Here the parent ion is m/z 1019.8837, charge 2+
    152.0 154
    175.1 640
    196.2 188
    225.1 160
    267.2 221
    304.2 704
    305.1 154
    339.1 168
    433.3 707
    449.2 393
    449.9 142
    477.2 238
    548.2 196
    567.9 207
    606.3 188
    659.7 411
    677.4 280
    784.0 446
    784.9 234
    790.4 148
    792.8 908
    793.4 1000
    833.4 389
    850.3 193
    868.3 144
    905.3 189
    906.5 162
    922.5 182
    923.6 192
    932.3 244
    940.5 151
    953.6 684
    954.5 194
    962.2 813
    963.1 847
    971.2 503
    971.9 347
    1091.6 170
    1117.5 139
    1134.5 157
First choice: QLDHES(ph)DDADREDEER
Match confidence: 99%
Alternative assignments: -
Modified residues: phosphorylation on S6; Monoisotopic mass: 2037.7549 Da; Mass error: -1.0 ppm; Intensity explained: 46%; Bond coverage: 8 of 15; Protein: DmX-like protein 2 (Dmxl2, Q8BPN8); Taxon: Mus musculus; Neutral mass: 2037.753 Da; Order not fixed by the main ion series: Q1-S6, D8-D10
Fragment ions:
    152.0 154 = ?
    175.1 640 = y1
    196.2 188 = ?
    225.1 160 = b2-NH3
    267.2 221 = ?
    304.2 704 = y2
    305.1 154 = ?
    339.1 168 = b3-H2O
    433.3 707 = y3
    449.2 393 = ?
    449.9 142 = ?
    477.2 238 = b4-NH3
    548.2 196 = y4
    567.9 207 = y9 2+
    606.3 188 = b5-NH3
    659.7 411 = ?
    677.4 280 = y5
    784.0 446 = ?
    784.9 234 = ?
    790.4 148 = b6
    792.8 908 = y13-H3PO4 2+
    793.4 1000 = ?
    833.4 389 = y6
    850.3 193 = ?
    868.3 144 = b14 2+
    905.3 189 = b7
    906.5 162 = ?
    922.5 182 = b8-H3PO4
    923.6 192 = ?
    932.3 244 = ?
    940.5 151 = ?
    953.6 684 = ?
    954.5 194 = ?
    962.2 813 = ?
    963.1 847 = ?
    971.2 503 = p-H3PO4 2+
    971.9 347 = ?
    1091.6 170 = ?
    1117.5 139 = y9-NH3
    1134.5 157 = y9

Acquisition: The origin of the sample is Mus musculus. MS instrument: Orbitrap Fusion Lumos. Fragment masses are of low resolution, good to about 0.5 m/z.